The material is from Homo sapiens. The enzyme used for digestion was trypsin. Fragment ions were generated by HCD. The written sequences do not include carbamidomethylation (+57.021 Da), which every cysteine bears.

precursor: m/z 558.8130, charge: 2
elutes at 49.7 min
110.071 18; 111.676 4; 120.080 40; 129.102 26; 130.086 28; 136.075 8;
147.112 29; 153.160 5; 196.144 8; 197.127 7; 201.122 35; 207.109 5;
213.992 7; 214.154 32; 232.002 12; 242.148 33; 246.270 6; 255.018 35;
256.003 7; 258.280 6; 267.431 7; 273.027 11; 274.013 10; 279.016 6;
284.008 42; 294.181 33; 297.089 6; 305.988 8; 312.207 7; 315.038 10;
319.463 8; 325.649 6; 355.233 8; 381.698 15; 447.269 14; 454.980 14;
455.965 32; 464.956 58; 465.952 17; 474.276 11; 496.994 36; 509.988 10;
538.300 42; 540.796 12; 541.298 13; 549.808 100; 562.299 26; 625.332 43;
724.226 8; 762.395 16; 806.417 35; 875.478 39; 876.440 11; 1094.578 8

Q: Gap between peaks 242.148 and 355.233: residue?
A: A gap of 113.085 fits leucine or isoleucine (L/I), residue mass 113.084.

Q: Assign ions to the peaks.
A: 147.112 -> y1 +K, 294.181 -> y2 +F, 538.300 -> y4 +PF, 625.332 -> y5 +S, 762.395 -> y6 +H, 381.698 -> y6 2+, 875.478 -> y7 +L, 242.148 -> b2 +QL, 355.233 -> b3 +L, 129.102 -> y1-H2O, 130.086 -> y1-NH3, 474.276 -> b4-H2O, 562.299 -> b5-NH3, 806.417 -> b7-NH3, 214.154 -> a2, 549.808 -> precursor-H2O 2+, 110.071 -> Imm-H, 120.080 -> Imm-F

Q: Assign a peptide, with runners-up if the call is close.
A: QLLHSPFFK, probability 0.99

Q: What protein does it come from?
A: E3 ubiquitin-protein ligase HERC2 (HERC2, O95714), residues 3840 to 3848.

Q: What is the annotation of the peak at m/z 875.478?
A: m/z 875.478 is identified as y7, representing the last 7 residues (LHSPFFK), charge 1+.

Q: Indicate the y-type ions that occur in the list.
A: y1, y2, y4, y5, y6 and y7.

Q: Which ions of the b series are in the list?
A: b2 and b3.